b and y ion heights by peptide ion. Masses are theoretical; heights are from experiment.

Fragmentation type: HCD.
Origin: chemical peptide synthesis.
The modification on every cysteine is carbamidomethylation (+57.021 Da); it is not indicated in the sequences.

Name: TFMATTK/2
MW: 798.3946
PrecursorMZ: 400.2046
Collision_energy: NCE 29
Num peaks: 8
147.113 14 y1
248.160 22 y2
249.123 20 b2
349.208 25 y3
349.681 2 y6++
420.245 30 y4
551.286 100 y5
698.354 20 y6

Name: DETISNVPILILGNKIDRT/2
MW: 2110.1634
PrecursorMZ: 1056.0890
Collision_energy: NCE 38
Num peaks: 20
245.077 85 b2
276.167 59 y2
346.124 100 b3
391.194 9 y3
459.209 12 b4
504.278 8 y4
546.241 8 b5
632.373 5 y5
660.284 3 b6
676.917 2 y12++
746.416 4 y6
759.352 10 b7
803.437 23 y7
804.454 26 b15++
916.521 20 y8
918.509 13 b17++
1029.605 11 y9
1142.689 8 y10
1255.773 2 y11
1352.826 30 y12

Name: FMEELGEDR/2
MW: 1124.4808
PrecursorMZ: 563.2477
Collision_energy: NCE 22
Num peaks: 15
175.119 4 y1
279.116 42 b2
290.146 7 y2
408.159 15 b3
419.188 3 y3
424.193 4 y7++
476.210 49 y4
489.713 8 y8++
537.201 13 b4
589.294 24 y5
650.285 10 b5
718.337 26 y6
836.349 1 b7
847.379 100 y7
978.420 12 y8